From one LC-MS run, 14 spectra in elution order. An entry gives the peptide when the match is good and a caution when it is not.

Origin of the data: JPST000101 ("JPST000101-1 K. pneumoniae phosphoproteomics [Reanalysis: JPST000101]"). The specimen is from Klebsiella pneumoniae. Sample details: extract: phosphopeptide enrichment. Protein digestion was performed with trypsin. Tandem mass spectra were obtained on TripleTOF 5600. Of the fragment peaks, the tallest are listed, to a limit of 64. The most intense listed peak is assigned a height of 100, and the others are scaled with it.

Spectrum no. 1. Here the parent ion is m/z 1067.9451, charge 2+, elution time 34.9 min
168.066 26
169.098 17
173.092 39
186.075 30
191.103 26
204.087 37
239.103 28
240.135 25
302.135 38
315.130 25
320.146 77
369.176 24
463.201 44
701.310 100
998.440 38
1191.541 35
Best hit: EATEQT[+79.9663]PSAAAPEAPAAEQGE
P(correct): 0.45
Alternative assignments: EATEQTPS[+79.9663]AAAPEAPAAEQGE 0.15; other 0.40
The site of the modification is ambiguous.
Ions assigned under the best match: 173.092 = a_2+; 240.135 = int(AAP); 302.135 = b_3+; 315.130 = y_3-H2O+; 369.176 = int(AAPE); 701.310 = y_7+; 998.440 = y_10+

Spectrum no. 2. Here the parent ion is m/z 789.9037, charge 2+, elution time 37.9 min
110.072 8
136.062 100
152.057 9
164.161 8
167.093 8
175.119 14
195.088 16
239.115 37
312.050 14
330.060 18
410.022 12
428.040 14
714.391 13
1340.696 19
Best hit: THGEGGNLVGSPLQGR
P(correct): 0.60
Alternative assignments: other 0.40
Ions assigned: 110.072 = imm. H; 175.119 = y_1+; 239.115 = b_2+; 714.391 = y_7+; 1340.696 = y_14+

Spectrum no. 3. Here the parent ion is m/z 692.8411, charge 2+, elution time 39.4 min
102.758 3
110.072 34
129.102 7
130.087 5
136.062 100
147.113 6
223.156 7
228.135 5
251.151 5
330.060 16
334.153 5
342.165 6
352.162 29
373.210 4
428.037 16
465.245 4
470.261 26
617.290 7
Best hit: DVHIEGYTPPEK
P(correct): 0.90
Alternative assignments: none close
PTMs: none | Chemical formula: C62H93N15O21 | Organism: Klebsiella pneumoniae
Ions assigned: 110.072 = imm. H; 129.102 = y_1-H2O+; 130.087 = y_1-NH3+; 147.113 = y_1+; 334.153 = b_3-H2O+; 352.162 = b_3+; 373.210 = y_3+; 465.245 = b_4+; 470.261 = y_4+

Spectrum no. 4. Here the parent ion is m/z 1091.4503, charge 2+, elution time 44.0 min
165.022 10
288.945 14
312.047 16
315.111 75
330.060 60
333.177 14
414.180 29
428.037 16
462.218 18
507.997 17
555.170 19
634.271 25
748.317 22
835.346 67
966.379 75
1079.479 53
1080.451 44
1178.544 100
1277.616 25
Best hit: SGTDDDPGC[+57.0215]VVIMSNGDEGEK
P(correct): 0.90
Alternative assignments: none close
PTMs: carbamidomethylation on C9 | Chemical formula: C85H136N24O39S2
Ions assigned: 315.111 = int(PGC[+57.0215]); 333.177 = y_3+; 414.180 = int(PGC[+57.0215]V); 462.218 = y_4+; 634.271 = y_6+; 748.317 = y_7+; 835.346 = y_8+; 966.379 = y_9+; 1079.479 = y_10+; 1178.544 = y_11+; 1277.616 = y_12+

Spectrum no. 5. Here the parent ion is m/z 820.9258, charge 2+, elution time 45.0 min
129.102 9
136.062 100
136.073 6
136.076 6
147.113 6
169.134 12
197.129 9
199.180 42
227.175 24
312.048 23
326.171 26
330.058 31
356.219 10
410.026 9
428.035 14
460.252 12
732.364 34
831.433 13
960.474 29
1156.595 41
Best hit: LLEEPVEVSANPSTR
P(correct): 0.99
Alternative assignments: none close
PTMs: none | Chemical formula: C70H117N19O26
Ions assigned: 169.134 = int(PV-CO); 197.129 = int(PV); 199.180 = a_2+; 227.175 = b_2+; 326.171 = int(EPV); 356.219 = b_3+; 460.252 = y_4+; 732.364 = y_7+; 831.433 = y_8+; 960.474 = y_9+; 1156.595 = y_11+

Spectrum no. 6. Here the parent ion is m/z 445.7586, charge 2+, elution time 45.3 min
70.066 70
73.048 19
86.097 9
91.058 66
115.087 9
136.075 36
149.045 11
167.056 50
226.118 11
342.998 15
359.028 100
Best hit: QPTYILR
P(correct): 0.60
Alternative assignments: other 0.40
Ions assigned: 70.066 = imm. P; 86.097 = imm. L/I; 136.075 = imm. Y; 226.118 = b_2+

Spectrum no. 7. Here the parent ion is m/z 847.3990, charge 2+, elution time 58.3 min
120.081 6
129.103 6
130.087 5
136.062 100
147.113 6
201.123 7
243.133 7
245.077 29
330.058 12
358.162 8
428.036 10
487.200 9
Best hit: DELELVQGASNEFDK
P(correct): 0.90
Alternative assignments: none close
PTMs: none | Chemical formula: C72H112N18O29 | Organism: Klebsiella pneumoniae
Ions assigned: 120.081 = imm. F; 129.103 = y_1-H2O+; 130.087 = y_1-NH3+; 147.113 = y_1+; 245.077 = b_2+; 358.162 = b_3+; 487.200 = b_4+

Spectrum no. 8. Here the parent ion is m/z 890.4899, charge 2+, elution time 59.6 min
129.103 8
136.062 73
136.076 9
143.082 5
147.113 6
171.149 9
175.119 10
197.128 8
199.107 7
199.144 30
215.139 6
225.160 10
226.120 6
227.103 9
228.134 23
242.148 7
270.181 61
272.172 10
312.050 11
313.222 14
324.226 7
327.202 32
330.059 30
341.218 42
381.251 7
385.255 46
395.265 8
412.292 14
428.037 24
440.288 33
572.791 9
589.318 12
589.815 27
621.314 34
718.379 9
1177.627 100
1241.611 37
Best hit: VVAVGLPPEAM[+15.9949]SLDIPR
P(correct): 0.90
Alternative assignments: none close
PTMs: oxidation on M11 | Chemical formula: C79H134N20O24S
Ions assigned: 171.149 = a_2+; 175.119 = y_1+; 199.144 = b_2+; 228.134 = int(AVG); 270.181 = b_3+; 272.172 = y_2+; 327.202 = int(VAVG); 341.218 = int(AVGL); 385.255 = y_3+; 572.791 = y_10++; 589.318 = y_11-CH4SO++; 621.314 = y_11++; 1177.627 = y_11-CH4SO+; 1241.611 = y_11+

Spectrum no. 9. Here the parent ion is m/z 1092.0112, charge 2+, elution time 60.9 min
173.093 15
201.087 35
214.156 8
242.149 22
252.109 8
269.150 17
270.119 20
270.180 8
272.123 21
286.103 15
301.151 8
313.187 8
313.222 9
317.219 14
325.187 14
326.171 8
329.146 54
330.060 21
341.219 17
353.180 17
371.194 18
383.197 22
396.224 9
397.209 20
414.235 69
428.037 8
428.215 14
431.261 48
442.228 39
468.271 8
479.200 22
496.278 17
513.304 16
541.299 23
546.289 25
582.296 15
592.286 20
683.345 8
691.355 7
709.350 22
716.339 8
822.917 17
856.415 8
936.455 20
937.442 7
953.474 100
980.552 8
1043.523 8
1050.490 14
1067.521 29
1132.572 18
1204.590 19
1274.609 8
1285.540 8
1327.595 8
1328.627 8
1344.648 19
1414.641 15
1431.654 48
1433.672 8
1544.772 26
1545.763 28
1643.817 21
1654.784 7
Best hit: AEAGIVISAS[+79.9663]HNPFYDNGIK
P(correct): 0.80
Alternative assignments: AEAGIVIS[+79.9663]ASHNPFYDNGIK 0.20
The site of the modification is ambiguous.
Organism: Klebsiella pneumoniae
Ions assigned under the best match: 173.093 = a_2+; 201.087 = b_2+; 242.149 = int(AGI); 252.109 = int(HN); 270.180 = int(GIV); 272.123 = b_3+; 301.151 = a_4+; 317.219 = y_3+; 329.146 = b_4+; 341.219 = int(AGIV); 371.194 = int(EAGI); 414.235 = y_4-NH3+; 431.261 = y_4+; 442.228 = b_5+; 513.304 = a_6+; 541.299 = b_6+; 546.289 = y_5+; 709.350 = y_6+; 716.339 = y_13-H3PO4++; 856.415 = y_7+; 936.455 = y_8-NH3+; 953.474 = y_8+; 1050.490 = y_9-NH3+; 1067.521 = y_9+; 1132.572 = b_12-H3PO4+; 1327.595 = b_13+; 1344.648 = y_12-H3PO4+; 1431.654 = y_13-H3PO4+; 1643.817 = y_15-H3PO4+; 1654.784 = b_16-H3PO4+

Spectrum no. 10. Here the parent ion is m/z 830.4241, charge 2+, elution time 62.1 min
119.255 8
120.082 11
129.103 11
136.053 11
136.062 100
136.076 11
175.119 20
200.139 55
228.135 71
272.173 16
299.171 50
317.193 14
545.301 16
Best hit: NLAIETNIMDIDAAR
P(correct): 0.90
Alternative assignments: none close
PTMs: none | Chemical formula: C69H118N20O25S | Organism: Klebsiella pneumoniae
Ions assigned: 175.119 = y_1+; 200.139 = a_2+; 228.135 = b_2+; 299.171 = b_3+; 317.193 = y_3+; 545.301 = y_5+

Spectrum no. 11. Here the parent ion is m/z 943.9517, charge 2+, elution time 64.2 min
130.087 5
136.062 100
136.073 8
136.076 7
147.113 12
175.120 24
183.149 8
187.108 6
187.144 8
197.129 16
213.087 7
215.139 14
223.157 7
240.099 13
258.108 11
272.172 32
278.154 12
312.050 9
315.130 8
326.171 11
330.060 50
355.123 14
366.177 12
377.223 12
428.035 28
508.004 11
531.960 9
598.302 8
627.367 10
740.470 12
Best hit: ITEQDAQEMVDHLVMK
P(correct): 0.90
Alternative assignments: none close
PTMs: none | Chemical formula: C79H131N21O28S2
Ions assigned: 130.087 = y_1-NH3+; 147.113 = y_1+; 187.144 = a_2+; 197.129 = b_2-H2O+; 215.139 = b_2+; 278.154 = y_2+; 315.130 = int(QDA); 326.171 = b_3-H2O+; 366.177 = int(DHL); 377.223 = y_3+; 627.367 = y_5+

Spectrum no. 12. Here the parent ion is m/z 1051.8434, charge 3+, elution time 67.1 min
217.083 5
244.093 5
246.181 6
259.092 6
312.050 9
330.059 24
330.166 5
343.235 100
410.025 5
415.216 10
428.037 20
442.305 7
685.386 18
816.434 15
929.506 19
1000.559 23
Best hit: VVSEITESNGSSSMASVC[+57.0215]GASLALMDAGVPVK
P(correct): 0.90
Alternative assignments: none close
PTMs: carbamidomethylation on C18 | Chemical formula: C130H221N35O49S3 | Organism: Klebsiella pneumoniae
Ions assigned: 217.083 = int(SE); 244.093 = int(DAG); 246.181 = y_2+; 330.166 = int(SEI); 343.235 = y_3+; 415.216 = b_4+; 442.305 = y_4+; 685.386 = y_7+; 816.434 = y_8+; 929.506 = y_9+; 1000.559 = y_10+

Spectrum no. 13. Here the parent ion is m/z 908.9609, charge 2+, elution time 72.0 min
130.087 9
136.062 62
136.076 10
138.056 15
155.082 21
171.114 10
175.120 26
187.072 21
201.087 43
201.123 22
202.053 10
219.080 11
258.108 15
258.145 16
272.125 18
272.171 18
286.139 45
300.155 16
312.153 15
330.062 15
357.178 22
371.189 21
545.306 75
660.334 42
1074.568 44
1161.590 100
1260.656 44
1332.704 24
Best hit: GEVAEAVSGMLIDLQER
P(correct): 0.99
Alternative assignments: none close
PTMs: none | Chemical formula: C76H129N21O28S
Ions assigned: 171.114 = int(VA); 175.120 = y_1+; 187.072 = b_2+; 201.087 = int(AE); 258.108 = int(QE); 258.145 = a_3+; 272.125 = int(AEA); 286.139 = b_3+; 300.155 = int(EVA); 357.178 = b_4+; 545.306 = y_4+; 660.334 = y_5+; 1074.568 = y_9+; 1161.590 = y_10+; 1260.656 = y_11+

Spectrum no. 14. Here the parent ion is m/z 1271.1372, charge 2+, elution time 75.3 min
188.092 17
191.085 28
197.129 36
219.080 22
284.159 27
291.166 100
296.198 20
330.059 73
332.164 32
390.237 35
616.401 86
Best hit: SMISPVVC[+57.0215]SNSDDYSALVILVSGK
P(correct): 0.60
Alternative assignments: other 0.40
Ions assigned: 191.085 = a_2+; 197.129 = int(PV); 219.080 = b_2+; 284.159 = int(SPV); 291.166 = y_3+; 296.198 = int(PVV); 332.164 = b_3+; 390.237 = y_4+; 616.401 = y_6+